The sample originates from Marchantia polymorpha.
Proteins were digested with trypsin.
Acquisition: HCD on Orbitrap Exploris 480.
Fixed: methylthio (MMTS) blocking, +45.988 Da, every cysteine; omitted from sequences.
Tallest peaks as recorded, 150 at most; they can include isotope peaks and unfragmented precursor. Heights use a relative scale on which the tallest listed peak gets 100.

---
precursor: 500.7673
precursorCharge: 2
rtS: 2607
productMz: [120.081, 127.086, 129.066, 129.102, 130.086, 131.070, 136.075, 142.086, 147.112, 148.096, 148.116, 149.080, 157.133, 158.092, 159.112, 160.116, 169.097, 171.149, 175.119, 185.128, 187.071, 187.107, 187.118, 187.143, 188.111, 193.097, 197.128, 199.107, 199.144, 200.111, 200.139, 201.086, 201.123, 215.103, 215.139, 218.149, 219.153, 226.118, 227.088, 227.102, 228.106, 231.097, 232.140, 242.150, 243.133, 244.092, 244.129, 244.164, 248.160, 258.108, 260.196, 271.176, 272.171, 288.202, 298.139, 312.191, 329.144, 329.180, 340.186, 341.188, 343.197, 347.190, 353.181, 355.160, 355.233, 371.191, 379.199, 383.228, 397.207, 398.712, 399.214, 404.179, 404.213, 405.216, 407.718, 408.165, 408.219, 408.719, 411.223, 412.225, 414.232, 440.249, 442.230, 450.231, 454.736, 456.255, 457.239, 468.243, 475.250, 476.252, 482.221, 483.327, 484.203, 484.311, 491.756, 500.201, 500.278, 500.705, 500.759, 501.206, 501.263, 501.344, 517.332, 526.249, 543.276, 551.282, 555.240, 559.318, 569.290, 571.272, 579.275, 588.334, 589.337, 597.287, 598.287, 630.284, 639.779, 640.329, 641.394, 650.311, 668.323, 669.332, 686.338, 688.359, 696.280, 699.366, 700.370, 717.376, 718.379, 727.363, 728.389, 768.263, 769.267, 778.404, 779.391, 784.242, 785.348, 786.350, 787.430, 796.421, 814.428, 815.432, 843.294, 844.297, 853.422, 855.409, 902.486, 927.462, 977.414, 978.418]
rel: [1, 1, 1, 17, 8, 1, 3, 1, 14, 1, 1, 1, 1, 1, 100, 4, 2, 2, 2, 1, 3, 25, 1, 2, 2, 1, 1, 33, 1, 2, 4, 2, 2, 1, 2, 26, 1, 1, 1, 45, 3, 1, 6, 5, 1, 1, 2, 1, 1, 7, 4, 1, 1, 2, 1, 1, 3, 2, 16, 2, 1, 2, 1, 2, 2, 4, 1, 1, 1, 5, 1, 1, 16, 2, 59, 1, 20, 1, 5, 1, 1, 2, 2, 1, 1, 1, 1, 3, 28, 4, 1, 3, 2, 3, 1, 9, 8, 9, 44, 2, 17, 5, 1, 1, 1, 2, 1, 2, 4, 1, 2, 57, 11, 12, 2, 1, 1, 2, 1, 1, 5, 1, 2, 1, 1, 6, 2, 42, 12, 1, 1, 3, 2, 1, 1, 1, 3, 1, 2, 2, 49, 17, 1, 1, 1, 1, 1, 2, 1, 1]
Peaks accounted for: 147.11 = y1, 218.15 = y2, 347.19 = y3, 404.21 = y4, 475.25 = y5, 588.33 = y6, 717.38 = y7, 814.43 = y8, 407.72 = y8^2+, 187.11 = b2, 129.10 = y1-H2O, 130.09 = y1-NH3, 200.14 = y2-H2O, 201.12 = y2-NH3, 329.18 = y3-H2O, 457.24 = y5-H2O, 699.37 = y7-H2O, 796.42 = y8-H2O, 398.71 = y8-H2O^2+, 169.10 = b2-H2O, 159.11 = a2, 129.07 = internal-AG, 157.13 = internal-LA-CO, 185.13 = internal-LA, 187.07 = internal-GE, 197.13 = internal-VP, 199.11 = internal-PE-CO, 201.09 = internal-EA, 215.14 = internal-EL-CO, 227.10 = internal-PE, 242.15 = internal-LAG, 243.13 = internal-EL, 258.11 = internal-AGE, 329.14 = internal-AGEA, 340.19 = internal-PEL, 371.19 = internal-ELAG, 411.22 = internal-PELA, 468.24 = internal-PELAG, 597.29 = internal-PELAGE, 148.12 = y1 iso1, 160.12 = a2 iso1, 188.11 = b2 iso1, 200.11 = internal-PE-CO iso1, 219.15 = y2 iso1, 228.11 = internal-PE iso1, 341.19 = internal-PEL iso1, 399.21 = y8-H2O^2+ iso1, 405.22 = y4 iso1, 408.22 = y8^2+ iso1, 408.72 = y8^2+ iso2, 412.23 = internal-PELA iso1, 476.25 = y5 iso1, 589.34 = y6 iso1, 598.29 = internal-PELAGE iso1, 700.37 = y7-H2O iso1, 718.38 = y7 iso1, 815.43 = y8 iso1
Sequences that fit:
1. SVPELAGEAK: 0.99
Modified residues: none | Chemical formula: C43H73N11O16 | Monoisotopic mass: 999.5237 Da | Precursor error: -3.6 ppm | Explained intensity: 76% | Backbone bonds with an ion: 8 of 9 | Measured neutral mass: 999.520 Da | Residues whose order the peaks leave open: S1-V2